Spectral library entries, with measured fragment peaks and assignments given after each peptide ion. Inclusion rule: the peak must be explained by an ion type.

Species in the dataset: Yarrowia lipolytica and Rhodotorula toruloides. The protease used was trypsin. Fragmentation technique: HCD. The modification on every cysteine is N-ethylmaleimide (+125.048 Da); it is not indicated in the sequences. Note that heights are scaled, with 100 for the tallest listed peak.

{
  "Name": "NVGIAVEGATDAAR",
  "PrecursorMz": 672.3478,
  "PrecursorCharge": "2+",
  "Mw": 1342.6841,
  "data": [[960.4739,100.0,"y10"],[1130.5759,89.1,"y12"],[790.3634,61.7,"y8"],[271.1390,59.0,"b3"],[889.4242,51.4,"y9"],[214.1174,50.2,"b2"],[186.1227,45.6,"a2"],[175.1180,33.6,"y1"],[242.1493,33.1,"internal GIA"]]
}
Confidence in the match: almost certain, 99%

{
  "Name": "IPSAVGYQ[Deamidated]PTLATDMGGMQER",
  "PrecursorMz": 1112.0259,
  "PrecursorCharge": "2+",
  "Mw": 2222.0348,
  "data": [[1406.6409,100.0,"y13"],[1755.7708,42.3,"y16"],[1535.6818,28.6,"y14"],[817.4135,24.5,"b8"],[1055.4861,24.3,"y20^2"],[1095.4546,21.2,"y10"],[355.1971,20.2,"internal PSAV"],[808.3444,19.4,"y7"],[468.2817,16.2,"b5"],[1024.4160,15.7,"y9"],[369.2121,14.2,"b4"],[1103.0206,14.1,"precursor-H2O^2"],[440.2867,11.6,"a5"],[1698.7522,11.5,"y15"],[256.1284,10.7,"internal PSA"],[575.2833,9.3,"internal PSAVGY"],[688.3663,9.2,"b7"],[923.3732,8.2,"y8"],[677.3039,6.8,"y6"],[238.1178,6.7,"internal PSA-H2O"],[525.3024,5.9,"b6"],[1517.6738,5.8,"y14-H2O"],[1208.5382,5.8,"y11"],[341.2173,5.3,"a4"],[660.3677,5.3,"a7"],[1854.8348,5.2,"y17"],[1309.5922,4.9,"y12"],[211.1439,4.6,"b2"],[183.1482,4.6,"a2"],[412.2158,4.2,"internal PSAVG"],[703.8228,4.2,"y13^2"],[298.1762,3.8,"b3"],[351.2017,3.8,"b4-H2O"]]
}
Confidence in the match: almost certain, 99%

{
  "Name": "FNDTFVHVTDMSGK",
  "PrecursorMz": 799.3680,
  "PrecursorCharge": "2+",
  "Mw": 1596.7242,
  "data": [[874.4086,100.0,"y8"],[973.4777,54.2,"y9"],[120.0798,44.4,"immonium F"],[737.3481,42.7,"y7"],[422.2057,40.5,"y4"],[638.2801,39.6,"y6"],[1120.5425,30.5,"y10"],[1336.6228,28.2,"y12"],[790.3626,27.5,"precursor-H2O^2"],[611.3026,26.4,"y11^2"],[291.1660,26.2,"y3"],[1176.5277,25.2,"b10"],[262.1184,24.0,"b2"],[1221.5906,23.4,"y11"],[725.8361,23.0,"y13^2"],[960.4560,21.4,"b8"],[377.1446,20.1,"b3"],[668.8129,19.9,"y12^2"],[204.1336,18.7,"y2"],[861.3892,16.0,"b7"],[460.1835,14.9,"b4-H2O"],[129.1014,13.2,"y1-H2O"],[537.2327,12.7,"y5"],[461.1659,11.5,"b4-NH3"],[560.7717,11.0,"y10^2"],[478.1938,10.4,"b4"],[437.7087,10.3,"y8^2"],[147.1116,9.4,"y1"]]
}
Confidence in the match: almost certain, 99%

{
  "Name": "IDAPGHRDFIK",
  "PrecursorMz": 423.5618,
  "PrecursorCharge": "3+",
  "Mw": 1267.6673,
  "data": [[485.2661,100.0,"y8^2"],[578.2984,94.1,"y10^2"],[520.7848,68.8,"y9^2"],[147.1116,29.7,"y1"],[229.1170,20.1,"b2"],[129.1012,14.5,"y1-H2O"],[969.5263,14.3,"y8"],[201.1221,13.9,"a2"],[872.4732,13.9,"y7"],[130.0851,13.6,"y1-NH3"],[120.0798,12.1,"immonium F"],[569.2915,11.7,"y10-H2O^2"],[1009.4980,10.2,"b9"],[476.2601,9.8,"y8-H2O^2"],[511.7816,9.5,"y9-H2O^2"],[436.7388,7.7,"y7^2"],[260.1950,7.5,"y2"],[110.0704,6.5,"immonium H"],[407.2665,6.1,"y3"]]
}
Confidence in the match: almost certain, 99%